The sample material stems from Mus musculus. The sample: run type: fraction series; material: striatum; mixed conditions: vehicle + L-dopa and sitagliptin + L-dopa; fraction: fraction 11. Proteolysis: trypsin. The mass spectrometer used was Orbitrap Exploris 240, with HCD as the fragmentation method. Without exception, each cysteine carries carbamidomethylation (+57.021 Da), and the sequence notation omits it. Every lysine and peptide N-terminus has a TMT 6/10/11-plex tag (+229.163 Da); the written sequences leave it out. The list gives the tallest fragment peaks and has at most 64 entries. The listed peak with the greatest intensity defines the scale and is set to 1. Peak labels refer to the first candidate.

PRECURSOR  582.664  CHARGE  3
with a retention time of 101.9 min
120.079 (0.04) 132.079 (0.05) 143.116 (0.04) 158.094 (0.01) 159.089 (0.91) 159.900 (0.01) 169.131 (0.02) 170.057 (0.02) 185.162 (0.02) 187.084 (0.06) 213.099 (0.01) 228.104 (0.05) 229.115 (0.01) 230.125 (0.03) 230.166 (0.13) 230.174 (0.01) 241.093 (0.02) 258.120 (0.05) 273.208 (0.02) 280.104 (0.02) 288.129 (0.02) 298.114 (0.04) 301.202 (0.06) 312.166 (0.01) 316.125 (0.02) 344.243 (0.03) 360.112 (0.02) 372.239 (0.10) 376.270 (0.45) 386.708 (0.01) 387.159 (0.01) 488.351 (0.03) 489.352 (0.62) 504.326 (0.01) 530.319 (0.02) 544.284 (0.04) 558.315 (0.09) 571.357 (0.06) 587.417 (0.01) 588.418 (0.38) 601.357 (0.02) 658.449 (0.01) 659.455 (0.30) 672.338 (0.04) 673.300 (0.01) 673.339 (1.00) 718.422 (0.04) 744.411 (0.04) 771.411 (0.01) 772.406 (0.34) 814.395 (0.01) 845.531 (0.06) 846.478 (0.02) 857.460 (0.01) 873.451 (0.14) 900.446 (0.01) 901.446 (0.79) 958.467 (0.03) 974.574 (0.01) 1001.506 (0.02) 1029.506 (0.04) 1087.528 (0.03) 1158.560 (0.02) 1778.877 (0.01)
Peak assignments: immonium W at 159.089; int VE at 229.115; int AW-CO at 230.125; whole tag at 230.166; int AW at 258.120; a1 at 273.208; int EW-CO at 288.129; int EW-H2O at 298.114; b1 at 301.202; int EW at 316.125; a2 at 344.243; b2 at 372.239; y1 at 376.270; int EWA at 387.159; y2 at 489.352; a3 at 530.319; b3 at 558.315; y3 at 588.418; y4 at 659.455; b4 at 673.339; a5 at 744.411; b5 at 772.406; y5 at 845.531; a6 at 873.451; b6 at 901.446; y6 at 974.574; b7 at 1087.528; b8 at 1158.560
Best match: AAWDVEWAVLK
How sure: 0.99
PTMs: only the fixed ones | Share of listed intensity explained: 87% | Backbone bonds with an ion: 10 of 10 | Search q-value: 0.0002 | Organism: Mus musculus | Observed mass: 1744.970 Da | Order not shown by the fragments: none